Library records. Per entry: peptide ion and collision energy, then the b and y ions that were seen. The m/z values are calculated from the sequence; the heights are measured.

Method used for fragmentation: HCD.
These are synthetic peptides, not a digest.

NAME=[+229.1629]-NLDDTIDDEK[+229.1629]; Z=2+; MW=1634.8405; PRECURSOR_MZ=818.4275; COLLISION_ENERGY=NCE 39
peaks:
m/z=344.213; RelativeIntensity=99; id=b1
m/z=376.276; RelativeIntensity=60; id=y1
m/z=457.297; RelativeIntensity=28; id=b2
m/z=505.318; RelativeIntensity=100; id=y2
m/z=572.324; RelativeIntensity=63; id=b3
m/z=620.345; RelativeIntensity=51; id=y3
m/z=687.351; RelativeIntensity=74; id=b4
m/z=735.372; RelativeIntensity=22; id=y4
m/z=788.399; RelativeIntensity=17; id=b5
m/z=848.456; RelativeIntensity=8; id=y5
m/z=901.483; RelativeIntensity=8; id=b6
m/z=949.504; RelativeIntensity=20; id=y6
m/z=1016.510; RelativeIntensity=13; id=b7
m/z=1064.531; RelativeIntensity=10; id=y7
m/z=1131.537; RelativeIntensity=12; id=b8
m/z=1179.558; RelativeIntensity=4; id=y8
m/z=1260.579; RelativeIntensity=2; id=b9
m/z=1292.642; RelativeIntensity=2; id=y9

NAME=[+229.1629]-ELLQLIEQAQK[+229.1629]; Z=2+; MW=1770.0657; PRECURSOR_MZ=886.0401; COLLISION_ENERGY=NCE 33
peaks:
m/z=359.213; RelativeIntensity=98; id=b1
m/z=376.276; RelativeIntensity=83; id=y1
m/z=472.297; RelativeIntensity=100; id=b2
m/z=504.334; RelativeIntensity=55; id=y2
m/z=575.371; RelativeIntensity=56; id=y3
m/z=585.381; RelativeIntensity=92; id=b3
m/z=703.430; RelativeIntensity=43; id=y4
m/z=713.440; RelativeIntensity=87; id=b4
m/z=826.524; RelativeIntensity=66; id=b5
m/z=832.473; RelativeIntensity=62; id=y5
m/z=939.608; RelativeIntensity=35; id=b6
m/z=945.557; RelativeIntensity=40; id=y6
m/z=1058.641; RelativeIntensity=25; id=y7
m/z=1068.650; RelativeIntensity=18; id=b7
m/z=1186.699; RelativeIntensity=19; id=y8
m/z=1196.709; RelativeIntensity=11; id=b8
m/z=1267.746; RelativeIntensity=7; id=b9
m/z=1299.783; RelativeIntensity=10; id=y9
m/z=1395.804; RelativeIntensity=4; id=b10
m/z=1412.867; RelativeIntensity=5; id=y10

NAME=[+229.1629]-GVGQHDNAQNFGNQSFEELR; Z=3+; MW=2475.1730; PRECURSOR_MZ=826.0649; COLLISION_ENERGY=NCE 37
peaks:
m/z=175.119; RelativeIntensity=27; id=y1
m/z=287.192; RelativeIntensity=6; id=b1
m/z=288.203; RelativeIntensity=32; id=y2
m/z=354.703; RelativeIntensity=26; id=b5 2+
m/z=386.260; RelativeIntensity=13; id=b2
m/z=412.217; RelativeIntensity=99; id=b6 2+
m/z=417.246; RelativeIntensity=15; id=y3
m/z=443.282; RelativeIntensity=22; id=b3
m/z=469.238; RelativeIntensity=100; id=b7 2+
m/z=504.757; RelativeIntensity=72; id=b8 2+
m/z=568.786; RelativeIntensity=22; id=b9 2+
m/z=571.340; RelativeIntensity=96; id=b4
m/z=625.807; RelativeIntensity=17; id=b10 2+
m/z=693.357; RelativeIntensity=12; id=y5
m/z=699.342; RelativeIntensity=4; id=b11 2+
m/z=708.399; RelativeIntensity=14; id=b5
m/z=727.852; RelativeIntensity=2; id=b12 2+
m/z=780.389; RelativeIntensity=22; id=y6
m/z=784.874; RelativeIntensity=2; id=b13 2+
m/z=823.426; RelativeIntensity=17; id=b6
m/z=892.419; RelativeIntensity=3; id=b15 2+
m/z=908.447; RelativeIntensity=10; id=y7
m/z=937.469; RelativeIntensity=10; id=b7
m/z=1008.506; RelativeIntensity=7; id=b8
m/z=1022.490; RelativeIntensity=11; id=y8
m/z=1079.512; RelativeIntensity=38; id=y9
m/z=1136.565; RelativeIntensity=3; id=b9
m/z=1226.580; RelativeIntensity=18; id=y10
m/z=1250.608; RelativeIntensity=2; id=b10
m/z=1340.623; RelativeIntensity=18; id=y11
m/z=1468.682; RelativeIntensity=6; id=y12
m/z=1539.719; RelativeIntensity=4; id=y13
m/z=1653.762; RelativeIntensity=2; id=y14

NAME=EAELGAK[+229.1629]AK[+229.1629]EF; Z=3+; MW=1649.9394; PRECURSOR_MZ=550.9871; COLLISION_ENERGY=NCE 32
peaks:
m/z=166.086; RelativeIntensity=6; id=y1
m/z=201.087; RelativeIntensity=8; id=b2
m/z=330.130; RelativeIntensity=9; id=b3
m/z=540.845; RelativeIntensity=21; id=y5 2+
m/z=576.363; RelativeIntensity=22; id=y6 2+
m/z=604.874; RelativeIntensity=100; id=y7 2+
m/z=652.387; RelativeIntensity=9; id=y3
m/z=661.416; RelativeIntensity=40; id=y8 2+
m/z=678.916; RelativeIntensity=4; id=b9 2+
m/z=723.424; RelativeIntensity=16; id=y4
m/z=725.937; RelativeIntensity=28; id=y9 2+
m/z=743.438; RelativeIntensity=2; id=b10 2+
m/z=761.456; RelativeIntensity=3; id=y10 2+